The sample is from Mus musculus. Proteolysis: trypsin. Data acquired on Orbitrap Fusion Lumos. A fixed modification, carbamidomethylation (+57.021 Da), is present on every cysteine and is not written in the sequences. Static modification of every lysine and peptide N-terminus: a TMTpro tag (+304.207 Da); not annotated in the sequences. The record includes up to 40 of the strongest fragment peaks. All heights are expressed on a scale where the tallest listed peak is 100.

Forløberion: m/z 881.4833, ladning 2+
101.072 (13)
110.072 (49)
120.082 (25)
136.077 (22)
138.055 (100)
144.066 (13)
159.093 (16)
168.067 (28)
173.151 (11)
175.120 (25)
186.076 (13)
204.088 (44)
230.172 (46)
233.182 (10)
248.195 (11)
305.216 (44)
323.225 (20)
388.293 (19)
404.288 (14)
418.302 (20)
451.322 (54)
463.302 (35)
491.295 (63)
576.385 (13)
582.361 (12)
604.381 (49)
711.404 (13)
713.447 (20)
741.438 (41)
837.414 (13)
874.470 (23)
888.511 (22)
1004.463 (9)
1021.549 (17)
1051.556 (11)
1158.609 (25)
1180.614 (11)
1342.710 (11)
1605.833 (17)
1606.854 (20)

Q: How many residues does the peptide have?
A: It contains 8 residues.

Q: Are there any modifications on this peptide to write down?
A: None.

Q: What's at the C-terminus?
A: Lysine, i.e. K.

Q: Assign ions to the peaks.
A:
451.32 → y1
582.36 → y2
711.40 → y3
874.47 → y4
491.30 → b1
604.38 → b2
741.44 → b3
888.51 → b4
1180.61 → b6
463.30 → a1
576.39 → a2
713.45 → a3
110.07 → H immonium
120.08 → F immonium
136.08 → Y immonium
159.09 → W immonium
305.22 → cleaved tag

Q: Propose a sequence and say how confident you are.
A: WLHFYEMK, fairly high

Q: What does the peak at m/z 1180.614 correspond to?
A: Peak at m/z 1180.614, assigned b6: the first 6 residues (WLHFYE), charge 1+.

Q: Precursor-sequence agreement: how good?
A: Theoretical m/z 881.4857; mass error -2.8 ppm.